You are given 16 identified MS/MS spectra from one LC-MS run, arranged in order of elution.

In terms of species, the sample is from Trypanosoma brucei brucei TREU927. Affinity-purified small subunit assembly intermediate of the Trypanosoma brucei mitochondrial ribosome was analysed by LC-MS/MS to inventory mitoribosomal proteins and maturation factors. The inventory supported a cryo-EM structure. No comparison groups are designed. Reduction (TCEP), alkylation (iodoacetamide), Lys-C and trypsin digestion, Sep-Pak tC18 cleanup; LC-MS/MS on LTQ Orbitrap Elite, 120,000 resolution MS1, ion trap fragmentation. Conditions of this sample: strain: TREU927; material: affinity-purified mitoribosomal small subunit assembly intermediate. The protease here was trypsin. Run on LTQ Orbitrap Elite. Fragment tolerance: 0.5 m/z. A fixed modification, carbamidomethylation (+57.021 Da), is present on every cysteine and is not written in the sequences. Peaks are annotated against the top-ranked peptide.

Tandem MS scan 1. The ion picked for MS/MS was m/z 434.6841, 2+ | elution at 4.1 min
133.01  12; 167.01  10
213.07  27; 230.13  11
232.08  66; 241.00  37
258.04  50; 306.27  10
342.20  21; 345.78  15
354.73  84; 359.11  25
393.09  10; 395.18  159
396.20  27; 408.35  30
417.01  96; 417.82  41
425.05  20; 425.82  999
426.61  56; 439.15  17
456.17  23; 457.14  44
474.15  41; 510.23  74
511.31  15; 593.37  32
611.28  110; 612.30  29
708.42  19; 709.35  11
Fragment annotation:
133.01	a1
230.13	a2
232.08	y2
241.00	b2-NH3
258.04	b2
354.73	y6²⁺
359.11	b3
395.18	y3
396.20	y3+i
425.82	prec-H2O²⁺
456.17	b4-H2O
457.14	b4-NH3
474.15	b4
510.23	y4
511.31	y4+i
593.37	y5-H2O
611.28	y5
612.30	y5+i
Likeliest peptide: CPTDYGR - 99%

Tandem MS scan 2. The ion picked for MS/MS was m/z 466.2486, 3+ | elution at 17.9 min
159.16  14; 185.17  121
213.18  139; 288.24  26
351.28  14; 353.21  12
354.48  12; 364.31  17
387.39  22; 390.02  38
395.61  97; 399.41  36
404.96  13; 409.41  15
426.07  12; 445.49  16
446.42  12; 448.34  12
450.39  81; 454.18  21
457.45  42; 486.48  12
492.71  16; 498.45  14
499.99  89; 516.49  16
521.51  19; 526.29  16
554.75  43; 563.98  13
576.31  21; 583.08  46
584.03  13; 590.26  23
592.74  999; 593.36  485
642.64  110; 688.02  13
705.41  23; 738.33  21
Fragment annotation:
185.17	a2
213.18	b2
395.61	y10³⁺
399.41	b3
450.39	y8²⁺
499.99	y9²⁺
592.74	y10²⁺
642.64	y11²⁺
Likeliest peptide: IVWVTAASHQER - 90%

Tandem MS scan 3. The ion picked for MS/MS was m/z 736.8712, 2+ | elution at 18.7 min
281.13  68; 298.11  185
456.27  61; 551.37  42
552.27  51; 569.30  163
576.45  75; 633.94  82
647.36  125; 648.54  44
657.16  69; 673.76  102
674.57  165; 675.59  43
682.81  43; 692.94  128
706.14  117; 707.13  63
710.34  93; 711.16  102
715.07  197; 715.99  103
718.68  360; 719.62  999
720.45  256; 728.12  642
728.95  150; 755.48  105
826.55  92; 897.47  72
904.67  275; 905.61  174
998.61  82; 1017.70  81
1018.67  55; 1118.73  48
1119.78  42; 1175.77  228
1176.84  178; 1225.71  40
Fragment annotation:
281.13	b2-NH3
298.11	b2
456.27	b4
551.37	b5-H2O
552.27	b5-NH3
569.30	b5
576.45	y5
647.36	y6
648.54	y6+i
657.16	y12²⁺
718.68	y7
728.12	prec-H2O²⁺
755.48	b6
826.55	b7
897.47	b8
904.67	y8
905.61	y8+i
998.61	b9
1017.70	y9
1018.67	y9+i
1118.73	y10
1119.78	y10+i
1175.77	y11
1176.84	y11+i
1225.71	b11
Likeliest peptide: CHGTLWAATQVTK - 99%

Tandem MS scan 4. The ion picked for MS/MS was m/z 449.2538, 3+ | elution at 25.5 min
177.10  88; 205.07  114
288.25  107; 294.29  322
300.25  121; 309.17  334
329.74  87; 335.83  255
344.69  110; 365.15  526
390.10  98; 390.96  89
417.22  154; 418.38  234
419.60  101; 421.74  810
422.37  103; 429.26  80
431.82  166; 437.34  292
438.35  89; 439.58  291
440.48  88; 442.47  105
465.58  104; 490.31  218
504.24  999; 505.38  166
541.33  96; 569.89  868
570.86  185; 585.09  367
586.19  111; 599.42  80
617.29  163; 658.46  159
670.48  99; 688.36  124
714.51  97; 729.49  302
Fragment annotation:
288.25	y2
294.29	b5²⁺
309.17	b3-H2O or y5²⁺
329.74	b6²⁺
344.69	y6²⁺
365.15	b7²⁺
417.22	y3
421.74	b8²⁺
465.58	b9²⁺
490.31	b4
504.24	y4
505.38	y4+i
617.29	y5
658.46	b6
688.36	y6
729.49	b7
Likeliest peptide: KPTYPAALSELR - 99%

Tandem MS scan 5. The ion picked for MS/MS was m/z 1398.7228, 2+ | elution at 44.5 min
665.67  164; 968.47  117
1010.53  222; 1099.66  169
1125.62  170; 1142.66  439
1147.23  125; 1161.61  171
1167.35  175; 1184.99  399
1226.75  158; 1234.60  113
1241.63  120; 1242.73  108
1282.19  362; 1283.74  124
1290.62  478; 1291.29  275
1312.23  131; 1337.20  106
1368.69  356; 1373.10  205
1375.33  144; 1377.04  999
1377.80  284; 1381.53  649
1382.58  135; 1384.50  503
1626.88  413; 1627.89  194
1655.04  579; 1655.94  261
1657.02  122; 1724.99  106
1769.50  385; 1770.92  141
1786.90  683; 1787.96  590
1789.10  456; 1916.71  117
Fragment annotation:
665.67	y5
1010.53	b9
1125.62	y9-NH3
1142.66	y9
1184.99	y20²⁺
1234.60	y21²⁺
1241.63	y10
1242.73	y10+i
1290.62	y22²⁺
1655.04	b15
1655.94	b15+i
1786.90	y15
1787.96	y15+i
Likeliest peptide: SEIVPQSIRPPTSYVPNHETFLER - 90%

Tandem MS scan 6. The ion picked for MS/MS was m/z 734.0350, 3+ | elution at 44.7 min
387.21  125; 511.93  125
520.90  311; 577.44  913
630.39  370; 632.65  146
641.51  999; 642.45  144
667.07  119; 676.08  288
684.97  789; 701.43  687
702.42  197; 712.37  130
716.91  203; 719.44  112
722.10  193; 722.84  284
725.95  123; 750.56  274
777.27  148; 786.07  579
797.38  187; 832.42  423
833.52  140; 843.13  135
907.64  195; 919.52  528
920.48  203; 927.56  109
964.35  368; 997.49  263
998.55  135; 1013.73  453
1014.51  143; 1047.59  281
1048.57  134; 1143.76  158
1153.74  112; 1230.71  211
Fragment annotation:
387.21	y3
511.93	b9-H2O²⁺
520.90	b9²⁺
577.44	b10²⁺
630.39	y5
641.51	b11²⁺
676.08	b12-H2O²⁺ or b18³⁺
684.97	b12²⁺
701.43	y6
702.42	y6+i
712.37	b6-NH3
750.56	b13²⁺
786.07	b14²⁺
832.42	y7
833.52	y7+i
843.13	b15²⁺
907.64	b16²⁺
919.52	y8
920.48	y8+i
927.56	b8
964.35	b17²⁺
1013.73	b18²⁺
1047.59	y9
1048.57	y9+i
1153.74	b10
Likeliest peptide: KTHCDSPTLLQSMANEIVR - 99%

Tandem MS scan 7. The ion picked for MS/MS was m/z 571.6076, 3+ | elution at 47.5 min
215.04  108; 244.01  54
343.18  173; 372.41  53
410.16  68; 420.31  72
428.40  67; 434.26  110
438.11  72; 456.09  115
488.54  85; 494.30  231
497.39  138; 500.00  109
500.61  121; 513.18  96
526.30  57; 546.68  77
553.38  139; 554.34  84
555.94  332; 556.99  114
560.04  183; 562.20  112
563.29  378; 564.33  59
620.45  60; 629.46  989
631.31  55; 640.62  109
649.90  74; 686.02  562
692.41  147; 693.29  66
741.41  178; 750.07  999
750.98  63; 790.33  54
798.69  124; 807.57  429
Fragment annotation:
215.04	b2
343.18	b3
420.31	y6²⁺
434.26	y3
456.09	b4
500.61	y11³⁺
555.94	y8²⁺
563.29	y4
564.33	y4+i
620.45	y9-H2O²⁺
629.46	y9²⁺
631.31	b10-H2O²⁺
640.62	b10²⁺
686.02	y10²⁺
692.41	y5
693.29	y5+i
750.07	y11²⁺
807.57	y12²⁺
Likeliest peptide: VDQIFRDFEEMQR - 99%

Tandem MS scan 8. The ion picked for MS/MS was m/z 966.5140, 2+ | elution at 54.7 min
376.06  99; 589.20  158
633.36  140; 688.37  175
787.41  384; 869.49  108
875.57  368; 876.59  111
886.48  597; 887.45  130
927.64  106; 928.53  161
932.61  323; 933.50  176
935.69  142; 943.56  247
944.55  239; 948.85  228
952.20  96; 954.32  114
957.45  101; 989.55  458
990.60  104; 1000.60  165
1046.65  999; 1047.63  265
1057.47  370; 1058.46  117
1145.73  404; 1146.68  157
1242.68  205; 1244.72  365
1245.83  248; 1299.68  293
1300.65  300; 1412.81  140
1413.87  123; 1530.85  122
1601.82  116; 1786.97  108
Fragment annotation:
633.36	b6
875.57	b9
876.59	b9+i
928.53	y9
957.45	prec-H2O²⁺
1057.47	y10
1058.46	y10+i
1242.68	y12
1299.68	y13
1300.65	y13+i
1412.81	y14
1413.87	y14+i
1601.82	b16
Likeliest peptide: M[+15.9949]STLALGGQEGNLALEALK - 90%

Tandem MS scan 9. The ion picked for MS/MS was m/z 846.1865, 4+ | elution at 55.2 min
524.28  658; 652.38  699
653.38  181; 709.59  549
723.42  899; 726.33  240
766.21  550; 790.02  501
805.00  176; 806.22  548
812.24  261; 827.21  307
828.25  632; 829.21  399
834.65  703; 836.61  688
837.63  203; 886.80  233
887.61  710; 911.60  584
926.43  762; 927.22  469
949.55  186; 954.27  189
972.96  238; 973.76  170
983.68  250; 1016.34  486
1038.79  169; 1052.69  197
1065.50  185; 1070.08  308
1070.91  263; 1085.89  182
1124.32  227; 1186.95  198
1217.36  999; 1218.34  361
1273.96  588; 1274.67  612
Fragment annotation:
524.28	y4
652.38	y5
653.38	y5+i
709.59	b12²⁺
723.42	y6
766.21	b13²⁺
836.61	y7
837.63	y7+i
926.43	y16²⁺
949.55	y8
972.96	b26³⁺
1070.08	b28³⁺
1124.32	b19²⁺
1217.36	b21²⁺
1273.96	b22²⁺
Likeliest peptide: VLLNKEESVELYLPYRDANGELLAQGEYR - 90%

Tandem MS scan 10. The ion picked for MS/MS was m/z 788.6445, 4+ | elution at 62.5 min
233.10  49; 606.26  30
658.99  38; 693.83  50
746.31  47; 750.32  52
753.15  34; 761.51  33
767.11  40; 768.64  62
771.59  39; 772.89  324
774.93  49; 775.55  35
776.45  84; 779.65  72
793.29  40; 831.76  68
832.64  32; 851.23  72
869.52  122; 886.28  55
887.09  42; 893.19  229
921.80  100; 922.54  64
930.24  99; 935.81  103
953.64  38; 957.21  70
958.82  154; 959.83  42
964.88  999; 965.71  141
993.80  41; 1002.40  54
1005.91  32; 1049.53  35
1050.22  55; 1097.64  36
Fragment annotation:
233.10	a2
606.26	y5
693.83	y13²⁺
776.45	y7
869.52	y26³⁺
893.19	y27³⁺
921.80	y18²⁺
935.81	y28³⁺
957.21	y19²⁺
958.82	y29-H2O³⁺ or y29-NH3³⁺
964.88	y29³⁺
1049.53	y21²⁺
1097.64	y10
Likeliest peptide: M[+15.9949]ISQALVASHNAAAAEALSMAHALGIEDQSK - 98%

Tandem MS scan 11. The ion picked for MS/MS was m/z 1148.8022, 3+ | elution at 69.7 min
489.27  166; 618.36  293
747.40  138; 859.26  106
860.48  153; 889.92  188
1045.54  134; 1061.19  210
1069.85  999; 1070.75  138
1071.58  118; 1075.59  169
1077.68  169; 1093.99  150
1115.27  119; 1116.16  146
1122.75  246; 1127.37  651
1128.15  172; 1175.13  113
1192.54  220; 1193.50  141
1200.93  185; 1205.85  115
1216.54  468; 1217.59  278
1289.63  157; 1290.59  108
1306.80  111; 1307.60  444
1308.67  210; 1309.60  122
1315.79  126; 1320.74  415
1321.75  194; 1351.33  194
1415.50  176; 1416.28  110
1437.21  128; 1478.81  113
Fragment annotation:
489.27	y3
618.36	y4
747.40	y5
859.26	b7
860.48	y6
1045.54	b9
1069.85	y17²⁺
1127.37	y18²⁺
1192.54	b10
1193.50	b10+i
1200.93	y19²⁺
1289.63	b11-H2O
1307.60	b11
1308.67	b11+i
1320.74	y10
1321.75	y10+i
1351.33	y22²⁺
1415.50	y23²⁺
1478.81	b25²⁺
Likeliest peptide: QQMQVEDGEFDPMMEDDVDDTELEEWQR - 90%

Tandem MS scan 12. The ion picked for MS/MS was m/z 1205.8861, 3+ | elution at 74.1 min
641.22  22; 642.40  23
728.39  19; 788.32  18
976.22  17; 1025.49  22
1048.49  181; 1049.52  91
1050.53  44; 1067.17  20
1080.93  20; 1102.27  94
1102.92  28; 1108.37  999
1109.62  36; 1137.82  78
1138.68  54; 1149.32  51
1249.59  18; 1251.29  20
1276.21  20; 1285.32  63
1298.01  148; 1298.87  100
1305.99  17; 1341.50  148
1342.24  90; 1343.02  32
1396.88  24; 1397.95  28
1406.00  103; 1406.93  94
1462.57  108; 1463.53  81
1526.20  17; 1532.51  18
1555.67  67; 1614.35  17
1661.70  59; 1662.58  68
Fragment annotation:
1048.49	y8
1049.52	y8+i
1149.32	y19²⁺
1298.01	y22²⁺
1341.50	y23²⁺
1396.88	y24-H2O²⁺
1406.00	y24²⁺
1462.57	y25²⁺
1555.67	y27²⁺
1661.70	y29²⁺
Likeliest peptide: FFPDGELESPTVTFAVQSHSYLDPFPDCEQR - 90%

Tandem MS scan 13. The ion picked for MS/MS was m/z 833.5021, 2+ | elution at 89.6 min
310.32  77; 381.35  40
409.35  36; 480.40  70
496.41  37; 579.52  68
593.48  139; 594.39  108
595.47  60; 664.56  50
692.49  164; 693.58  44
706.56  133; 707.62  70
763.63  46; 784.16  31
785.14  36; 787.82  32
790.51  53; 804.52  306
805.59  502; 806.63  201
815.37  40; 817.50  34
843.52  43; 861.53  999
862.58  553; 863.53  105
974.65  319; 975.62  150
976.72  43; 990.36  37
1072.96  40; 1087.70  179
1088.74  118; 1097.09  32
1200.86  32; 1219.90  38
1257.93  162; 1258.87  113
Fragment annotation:
310.32	b3
381.35	a4
409.35	b4
579.52	b6
594.39	y5
664.56	a7
692.49	b7
693.58	b7+i
784.16	y15²⁺
804.52	y7
805.59	b8
806.63	b8+i
843.52	y8-H2O
861.53	y8
974.65	y9
975.62	y9+i
1072.96	b11
1087.70	y10
1088.74	y10+i
1200.86	y11
1219.90	b12
1257.93	y12
1258.87	y12+i
Likeliest peptide: VPLVGLLLGPIFANDK - 99%

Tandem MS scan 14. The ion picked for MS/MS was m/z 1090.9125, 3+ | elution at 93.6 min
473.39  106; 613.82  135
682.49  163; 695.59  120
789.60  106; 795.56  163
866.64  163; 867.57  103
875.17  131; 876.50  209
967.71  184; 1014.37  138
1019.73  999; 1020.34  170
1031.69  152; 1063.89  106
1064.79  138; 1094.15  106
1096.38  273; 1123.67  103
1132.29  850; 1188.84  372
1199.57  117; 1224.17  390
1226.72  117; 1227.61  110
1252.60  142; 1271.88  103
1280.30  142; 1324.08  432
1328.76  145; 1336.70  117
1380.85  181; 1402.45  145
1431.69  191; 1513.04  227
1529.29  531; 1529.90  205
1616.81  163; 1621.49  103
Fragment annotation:
613.82	y11²⁺
695.59	y12²⁺
967.71	y17²⁺
1019.73	y28³⁺
1031.69	y18²⁺
1096.38	y19²⁺
1226.72	y11
1227.61	y11+i
1280.30	y23²⁺
1324.08	y24²⁺
1529.29	y28²⁺
Likeliest peptide: TIPVTLSLALAEQWADATYPGHQFLSTALR - 90%

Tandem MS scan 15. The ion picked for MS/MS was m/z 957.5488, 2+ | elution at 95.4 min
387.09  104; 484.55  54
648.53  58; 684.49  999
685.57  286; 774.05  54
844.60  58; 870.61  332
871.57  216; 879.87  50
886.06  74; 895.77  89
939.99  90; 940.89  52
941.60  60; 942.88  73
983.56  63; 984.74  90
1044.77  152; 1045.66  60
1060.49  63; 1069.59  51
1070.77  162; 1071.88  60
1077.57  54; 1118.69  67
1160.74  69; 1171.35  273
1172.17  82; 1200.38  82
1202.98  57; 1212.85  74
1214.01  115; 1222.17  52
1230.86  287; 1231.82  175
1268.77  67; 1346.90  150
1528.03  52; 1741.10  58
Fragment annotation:
387.09	y3
684.49	y6
685.57	y6+i
844.60	b8
870.61	y7
871.57	y7+i
983.56	y8
1044.77	b10
1045.66	b10+i
1070.77	y9
1071.88	y9+i
1212.85	b11-H2O
1230.86	b11
1231.82	b11+i
1346.90	y11
1528.03	b14
Likeliest peptide: GLVINAFESLWPSLLVR - 90%

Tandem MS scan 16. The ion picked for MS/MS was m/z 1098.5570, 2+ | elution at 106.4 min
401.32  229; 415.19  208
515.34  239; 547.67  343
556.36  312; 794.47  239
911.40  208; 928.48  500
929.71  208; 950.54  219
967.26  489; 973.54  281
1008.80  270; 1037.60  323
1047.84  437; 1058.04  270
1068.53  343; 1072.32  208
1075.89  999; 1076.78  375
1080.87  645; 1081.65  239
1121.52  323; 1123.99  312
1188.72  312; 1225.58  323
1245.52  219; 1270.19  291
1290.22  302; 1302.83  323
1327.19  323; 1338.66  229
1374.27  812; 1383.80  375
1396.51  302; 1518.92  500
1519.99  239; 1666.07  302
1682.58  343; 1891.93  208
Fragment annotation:
401.32	y3
515.34	y4
911.40	y8-NH3 or y16-H2O²⁺
928.48	y8
1008.80	b10
1075.89	y9
1076.78	y9+i
1121.52	b11
1188.72	y10
1302.83	y11
1518.92	y13
1519.99	y13+i
1666.07	y14
1891.93	b18-NH3
Likeliest peptide: DIGASSFDTNIFNDIANILR - 90%